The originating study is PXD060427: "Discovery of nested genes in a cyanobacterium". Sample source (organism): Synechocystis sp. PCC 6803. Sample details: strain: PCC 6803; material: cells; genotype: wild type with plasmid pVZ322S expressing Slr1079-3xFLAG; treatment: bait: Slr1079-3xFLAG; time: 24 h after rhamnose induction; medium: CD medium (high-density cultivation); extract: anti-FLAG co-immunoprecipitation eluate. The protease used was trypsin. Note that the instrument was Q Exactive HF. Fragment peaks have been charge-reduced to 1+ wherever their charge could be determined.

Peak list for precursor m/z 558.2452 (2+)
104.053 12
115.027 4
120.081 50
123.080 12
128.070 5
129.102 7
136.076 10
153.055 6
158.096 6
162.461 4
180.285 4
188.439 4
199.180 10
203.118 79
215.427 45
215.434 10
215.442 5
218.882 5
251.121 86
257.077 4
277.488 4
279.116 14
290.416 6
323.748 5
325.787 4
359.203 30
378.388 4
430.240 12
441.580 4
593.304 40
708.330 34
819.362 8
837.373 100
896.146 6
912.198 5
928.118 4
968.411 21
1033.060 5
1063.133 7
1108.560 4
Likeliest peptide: FMEDYAPSR [99%]
Elemental formula: C49H70N12O16S
Monoisotopic mass: 1114.4753 Da
Matched intensity: 61%
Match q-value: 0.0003
From protein: Succinate dehydrogenase flavoprotein subunit (frdA, P73479)
Taxon: Synechocystis sp.
Order not fixed by the main ion series: P7-R9
Marked peaks: 104.053 is immonium M, 120.081 is immonium F, 136.076 is immonium Y, 251.121 is a2, 279.116 is b2, 359.203 is y3, 430.240 is y4, 593.304 is y5, 708.330 is y6, 819.362 is y7-H2O, 837.373 is y7, 968.411 is y8